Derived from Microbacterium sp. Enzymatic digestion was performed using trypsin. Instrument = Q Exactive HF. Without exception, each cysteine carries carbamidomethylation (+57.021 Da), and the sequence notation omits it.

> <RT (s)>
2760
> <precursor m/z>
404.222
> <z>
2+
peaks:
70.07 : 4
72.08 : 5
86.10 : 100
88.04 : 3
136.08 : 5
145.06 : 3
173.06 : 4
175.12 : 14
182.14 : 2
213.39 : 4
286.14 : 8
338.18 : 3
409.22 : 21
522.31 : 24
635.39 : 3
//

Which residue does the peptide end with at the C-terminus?
R = arginine.

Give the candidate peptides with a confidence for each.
{"DGLLAYR": 0.99}

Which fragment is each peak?
immonium L/I 86.10
y4+ 522.31
y3+ 409.22
y1+ 175.12
b3+ 286.14
immonium Y 136.08
b2+ 173.06
y2+ 338.18
a2+ 145.06
y5+ 635.39
a1+ 88.04